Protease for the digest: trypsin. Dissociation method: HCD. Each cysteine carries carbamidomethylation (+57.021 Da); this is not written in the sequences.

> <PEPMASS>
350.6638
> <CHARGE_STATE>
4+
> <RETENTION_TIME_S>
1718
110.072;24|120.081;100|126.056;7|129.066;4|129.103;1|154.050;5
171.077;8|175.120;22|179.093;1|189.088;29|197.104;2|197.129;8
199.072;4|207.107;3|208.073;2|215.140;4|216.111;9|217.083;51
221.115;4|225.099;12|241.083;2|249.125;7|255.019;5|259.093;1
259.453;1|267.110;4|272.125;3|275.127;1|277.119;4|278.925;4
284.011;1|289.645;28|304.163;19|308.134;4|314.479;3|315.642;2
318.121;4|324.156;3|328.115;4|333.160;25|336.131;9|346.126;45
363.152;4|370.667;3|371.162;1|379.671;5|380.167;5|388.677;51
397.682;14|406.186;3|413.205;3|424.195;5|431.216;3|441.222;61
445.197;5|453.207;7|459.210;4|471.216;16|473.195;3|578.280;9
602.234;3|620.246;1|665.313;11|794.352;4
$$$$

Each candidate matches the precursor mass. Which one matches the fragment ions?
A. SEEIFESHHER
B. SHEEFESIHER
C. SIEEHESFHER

It's A: SEEIFESHHER. How many b and y ions match? 15 for A, 5 for B and 8 for C.

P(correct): 0.99
Peak assignments:
H immonium 110.072
F immonium 120.081
y1 175.120
a2 189.088
internal SH-CO 197.104
b2-H2O 199.072
b2 217.083
y3 2+ 221.115
internal SH 225.099
internal EE-H2O 241.083
internal FE-CO 249.125
internal EE 259.093
internal HE 267.110
internal HH 275.127
internal FE 277.119
y4 2+ 289.645
y2 304.163
y7 3+ 314.479
y5-H2O 2+ 324.156
b3-H2O 328.115
y5 2+ 333.160
b3 346.126
y6-H2O 2+ 388.677
y6 2+ 397.682
y3-NH3 424.195
a4 431.216
y3 441.222
b4 459.210
y7 2+ 471.216
y4 578.280
y5 665.313
y6 794.352